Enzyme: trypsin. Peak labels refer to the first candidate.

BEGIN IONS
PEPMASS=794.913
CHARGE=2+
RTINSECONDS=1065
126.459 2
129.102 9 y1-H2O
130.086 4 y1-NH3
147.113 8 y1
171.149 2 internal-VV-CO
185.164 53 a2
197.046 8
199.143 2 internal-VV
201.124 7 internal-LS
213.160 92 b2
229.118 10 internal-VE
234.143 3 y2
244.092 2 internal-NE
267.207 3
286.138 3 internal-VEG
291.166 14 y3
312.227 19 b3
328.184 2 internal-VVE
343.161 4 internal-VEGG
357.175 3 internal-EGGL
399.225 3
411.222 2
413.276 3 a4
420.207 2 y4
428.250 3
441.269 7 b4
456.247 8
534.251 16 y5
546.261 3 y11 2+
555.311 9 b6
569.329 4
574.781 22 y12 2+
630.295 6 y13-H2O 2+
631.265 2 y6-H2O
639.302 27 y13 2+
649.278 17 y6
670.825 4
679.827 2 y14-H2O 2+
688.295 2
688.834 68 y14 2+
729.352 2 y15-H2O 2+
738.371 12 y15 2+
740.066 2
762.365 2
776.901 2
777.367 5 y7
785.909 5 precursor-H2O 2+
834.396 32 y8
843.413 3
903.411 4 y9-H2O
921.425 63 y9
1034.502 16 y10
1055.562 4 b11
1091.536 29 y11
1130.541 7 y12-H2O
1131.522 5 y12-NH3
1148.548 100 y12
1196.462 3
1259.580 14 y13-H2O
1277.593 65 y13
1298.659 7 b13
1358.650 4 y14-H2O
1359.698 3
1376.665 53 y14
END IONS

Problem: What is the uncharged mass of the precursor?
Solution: Applying (m/z − 1.00728) × 2 yields 1587.811 Da.

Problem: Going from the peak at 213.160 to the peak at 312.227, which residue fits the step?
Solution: The match is valine (V): gap 99.067, residue mass 99.068.

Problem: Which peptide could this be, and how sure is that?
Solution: LVVEGGLSGKDNEGSK
Confidence: high

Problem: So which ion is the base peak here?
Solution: At m/z 1148.548: y12, corresponding to the last 12 residues (GGLSGKDNEGSK), charge 1+.

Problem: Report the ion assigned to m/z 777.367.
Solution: The ion y7 accounts for m/z 777.367: the last 7 residues (KDNEGSK), charge 1+.